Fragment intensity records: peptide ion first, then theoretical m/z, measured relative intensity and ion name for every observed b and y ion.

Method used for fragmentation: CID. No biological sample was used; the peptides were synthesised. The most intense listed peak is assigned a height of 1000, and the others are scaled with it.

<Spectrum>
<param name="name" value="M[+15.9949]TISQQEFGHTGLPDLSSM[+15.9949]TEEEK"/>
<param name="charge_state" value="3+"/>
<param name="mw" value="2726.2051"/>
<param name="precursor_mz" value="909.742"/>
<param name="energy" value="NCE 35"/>
<mass>1281.552 641.279 1240.068 723.838 1446.668 1184.499 956.388 873.896 869.356 1011.952 886.420 1075.981 667.296 1069.472 1140.010 1291.057 362.174 845.385 1175.515 635.288 834.366 697.821 829.878 782.324 1451.657 981.435 929.936 1333.584 1046.969 776.856 1038.456 1394.635 1162.015 1097.493 705.324 638.785 534.241 318.148 1552.705 405.198 973.452 276.155 577.265 1276.563 772.364 588.261 449.206 535.240 1543.721 1893.854 1689.764 1771.832 1658.748</mass>
<rel_int>1000 676 520 394 383 301 275 251 180 177 176 170 139 139 116 109 93 91 84 82 63 57 57 55 49 47 38 38 38 36 33 28 27 23 22 21 21 21 18 18 18 17 16 15 13 11 10 9 6 3 2 1 1</rel_int>
<annotation>"y11" "y11 2+" "y22 2+" "b13 2+" "b13" "y10" "y8" "y16 2+" "y7" "y18 2+" "b16 2+" "y19 2+" "b12 2+" "y9" "y20 2+" "b23 2+" "b3" "y15 2+" "b10" "y5" "b7" "y12 2+" "b15 2+" "y6" "y13" "b8" "b17 2+" "b12" "b19 2+" "y14 2+" "b9" "y12" "b21 2+" "b20 2+" "b6" "b11 2+" "y4" "y5 2+" "y14" "y3" "b18 2+" "y2" "b5" "b11" "b14 2+" "b10 2+" "b4" "y9 2+" "b14" "y17" "y15" "b16" "b15"</annotation>
</Spectrum>

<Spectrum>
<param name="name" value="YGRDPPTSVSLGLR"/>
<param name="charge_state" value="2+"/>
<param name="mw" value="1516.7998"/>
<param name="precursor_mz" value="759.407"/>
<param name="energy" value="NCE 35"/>
<mass>1026.594 492.220 377.193 929.541 513.801 731.441 1141.621 1343.695 545.341 973.474 1173.590 458.309 644.409 1230.611 832.489 649.365 1060.506 465.274 787.373 874.405 345.224 677.875 615.809 672.351 530.757 589.273 394.190 686.326 288.203 587.299 221.092 487.241 571.314 366.224 437.706 416.748 1297.722 1354.744</mass>
<rel_int>1000 658 81 52 42 38 29 29 28 21 17 15 15 15 14 13 12 8 7 7 7 6 5 5 5 4 4 4 3 2 2 1 1 1 1 1 1 1</rel_int>
<annotation>"y10" "b4" "b3" "y9" "y10 2+" "y7" "y11" "b13" "y5" "b9" "b11" "y4" "y6" "b12" "y8" "y12 2+" "b10" "y9 2+" "b7" "b8" "y3" "y13 2+" "b12 2+" "b13 2+" "b10 2+" "b5" "b7 2+" "b6" "y2" "b11 2+" "b2" "b9 2+" "y11 2+" "y7 2+" "b8 2+" "y8 2+" "y12" "y13"</annotation>
</Spectrum>

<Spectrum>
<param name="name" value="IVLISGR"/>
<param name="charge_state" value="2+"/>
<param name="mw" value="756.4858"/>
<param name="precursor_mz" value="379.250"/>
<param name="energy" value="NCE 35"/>
<mass>545.341 213.160 432.257 326.244 319.172 439.328 273.174 644.409 232.140 526.360 322.708 175.119 583.381</mass>
<rel_int>1000 400 158 96 91 52 30 20 19 14 5 1 1</rel_int>
<annotation>"y5" "b2" "y4" "b3" "y3" "b4" "y5 2+" "y6" "y2" "b5" "y6 2+" "y1" "b6"</annotation>
</Spectrum>

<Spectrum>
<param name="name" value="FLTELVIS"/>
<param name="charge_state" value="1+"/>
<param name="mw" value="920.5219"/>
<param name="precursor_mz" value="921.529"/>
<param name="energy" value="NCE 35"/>
<mass>816.487 703.403 604.334 491.250 661.377 560.329 362.207 431.286 261.160 318.202</mass>
<rel_int>1000 941 131 26 12 9 7 3 2 1</rel_int>
<annotation>"b7" "b6" "b5" "b4" "y6" "y5" "b3" "y4" "b2" "y3"</annotation>
</Spectrum>

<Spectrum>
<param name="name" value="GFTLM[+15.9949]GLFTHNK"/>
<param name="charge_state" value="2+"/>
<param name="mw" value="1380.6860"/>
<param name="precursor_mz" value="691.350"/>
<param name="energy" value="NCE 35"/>
<mass>662.840 816.436 646.331 589.305 963.472 499.262 1121.545 538.781 759.415 306.145 984.486 261.156 1235.588 482.239 1076.556 623.286 398.215 618.298 883.438 736.370 566.264 561.276 419.229 1177.603 380.211 205.097 1324.672</mass>
<rel_int>1000 268 237 200 172 95 94 78 71 68 67 66 65 56 55 54 49 47 45 37 28 24 23 21 9 9 3</rel_int>
<annotation>"y11 2+" "y7" "y5" "y10 2+" "y8" "y4" "b10" "y9 2+" "y6" "b3" "b9" "y2" "b11" "y8 2+" "y9" "b6" "y3" "b11 2+" "b8" "b7" "b5" "b10 2+" "b4" "y10" "y6 2+" "b2" "y11"</annotation>
</Spectrum>

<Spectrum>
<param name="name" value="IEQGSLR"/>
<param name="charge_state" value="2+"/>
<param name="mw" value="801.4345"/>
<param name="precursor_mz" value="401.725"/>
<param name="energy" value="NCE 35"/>
<mass>560.315 243.134 432.257 689.358 371.193 280.661 345.182 175.119 288.203 375.235 428.214 628.330 515.246</mass>
<rel_int>1000 495 268 189 122 81 73 39 31 29 11 7 6</rel_int>
<annotation>"y5" "b2" "y4" "y6" "b3" "y5 2+" "y6 2+" "y1" "y2" "y3" "b4" "b6" "b5"</annotation>
</Spectrum>

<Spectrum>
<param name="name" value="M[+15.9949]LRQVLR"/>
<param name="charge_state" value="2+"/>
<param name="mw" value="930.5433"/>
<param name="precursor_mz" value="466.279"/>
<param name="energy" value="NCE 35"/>
<mass>757.439 175.119 644.355 417.228 515.330 288.203 392.761 387.271 784.515 545.286 336.219 261.127 671.431 379.223 258.169 322.681 273.147</mass>
<rel_int>1000 721 373 337 224 174 163 161 90 84 79 75 70 49 36 26 16</rel_int>
<annotation>"b6" "y1" "b5" "b3" "y4" "y2" "y6 2+" "y3" "y6" "b4" "y5 2+" "b2" "y5" "b6 2+" "y4 2+" "b5 2+" "b4 2+"</annotation>
</Spectrum>

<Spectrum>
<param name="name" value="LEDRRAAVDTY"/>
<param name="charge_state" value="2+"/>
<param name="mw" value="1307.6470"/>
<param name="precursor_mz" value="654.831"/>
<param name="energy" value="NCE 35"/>
<mass>513.770 514.262 476.254 533.767 564.294 456.257 795.400 406.722 283.129 1127.580 670.363 1066.528 371.204 398.156 398.203 598.289 243.134 497.224 358.161 741.400 911.506 568.261 639.298 812.437 951.501 1026.533</mass>
<rel_int>1000 1000 323 266 41 32 26 16 12 9 8 7 6 6 6 4 4 3 2 2 2 2 2 1 1 1</rel_int>
<annotation>"b9 2+" "b4" "y8 2+" "y9 2+" "b10 2+" "b8 2+" "y7" "b7 2+" "y2" "b10" "b5" "y9" "b6 2+" "y3" "y7 2+" "y10 2+" "b2" "y4" "b3" "b6" "b8" "y5" "y6" "b7" "y8" "b9"</annotation>
</Spectrum>